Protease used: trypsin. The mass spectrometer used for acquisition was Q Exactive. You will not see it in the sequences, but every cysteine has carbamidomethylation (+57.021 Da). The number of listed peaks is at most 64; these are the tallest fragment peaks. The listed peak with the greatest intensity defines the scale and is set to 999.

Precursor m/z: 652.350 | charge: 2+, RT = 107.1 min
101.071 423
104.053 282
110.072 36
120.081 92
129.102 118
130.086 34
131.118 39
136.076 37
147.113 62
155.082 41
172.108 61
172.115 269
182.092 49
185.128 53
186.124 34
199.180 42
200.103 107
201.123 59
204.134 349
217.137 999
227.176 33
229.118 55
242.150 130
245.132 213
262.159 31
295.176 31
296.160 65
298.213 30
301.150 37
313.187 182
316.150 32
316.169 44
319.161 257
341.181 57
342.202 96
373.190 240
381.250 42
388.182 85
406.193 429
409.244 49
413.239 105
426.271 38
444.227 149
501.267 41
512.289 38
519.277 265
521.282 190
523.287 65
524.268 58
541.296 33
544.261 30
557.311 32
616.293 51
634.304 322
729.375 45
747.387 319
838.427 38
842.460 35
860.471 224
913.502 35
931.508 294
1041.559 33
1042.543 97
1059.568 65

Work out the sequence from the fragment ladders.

With m/z 652.350 and charge 2+, the precursor has a neutral mass of 1302.685 Da.

The y series goes from the C-terminus, and its starting value is water plus a proton (19.018):
y1 147.113: +128.095 = K
y2 204.134: +57.021 = G
y3 319.161: +115.027 = a gap consistent with D
y4 406.193: +87.032 = S
y5 519.277: +113.084 = L/I
y6 634.304: +115.027 = D
y7 747.387: +113.083 = L/I
y8 860.471: +113.084 = L/I
y9 931.508: +71.037 = A
y10 1059.568: +128.060 = Q
How far from the last y ion to MH+? 244.12 = possibly F + P, or L/I + M (order not shown)

b series from the N-terminal end, starting value H+ (1.007):
b2 245.132: +244.125 = possibly F + P, or L/I + M (order not shown)
b3 373.190: +128.058 = Q
b4 444.227: +71.037 = A
b5 557.311: +113.084 = L/I

These singly charged ions give only part of the sequence: <gap 244.125>QALLDLS<gap 115.027>GK. Mass does not tell L from I, so L stands for either.

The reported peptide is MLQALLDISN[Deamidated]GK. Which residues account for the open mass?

Gap 244.125 -> ML (244.125)
Gap 115.027 -> N[Deamidated] (115.027)
Whole peptide: calculated 1302.685 Da, measured 1302.685.

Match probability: 99%
Annotation:
m/z 101.071: Imm-Q
m/z 104.053: Imm-M
m/z 129.102: y1-H2O
m/z 130.086: y1-NH3
m/z 147.113: y1
m/z 172.108: QA-CO internal
m/z 185.128: AL internal
m/z 186.124: y2-H2O
m/z 199.180: LL-CO internal
m/z 200.103: QA internal
m/z 201.123: IS internal
m/z 204.134: y2
m/z 217.137: a2
m/z 227.176: LL internal
m/z 229.118: LD internal
m/z 242.150: LQ internal
m/z 245.132: b2
m/z 298.213: ALL internal
m/z 301.150: y3-H2O
m/z 313.187: LQA internal
m/z 316.150: DIS internal
m/z 319.161: y3
m/z 342.202: LLD internal
m/z 373.190: b3
m/z 388.182: y4-H2O
m/z 406.193: y4
m/z 413.239: ALLD internal
m/z 426.271: LQAL internal
m/z 444.227: b4
m/z 501.267: y5-H2O
m/z 519.277: y5
m/z 521.282: y10-H2O^2+
m/z 557.311: b5
m/z 616.293: y6-H2O
m/z 634.304: y6
m/z 729.375: y7-H2O
m/z 747.387: y7
m/z 842.460: y8-H2O
m/z 860.471: y8
m/z 913.502: y9-H2O
m/z 931.508: y9
m/z 1041.559: y10-H2O
m/z 1042.543: y10-NH3
m/z 1059.568: y10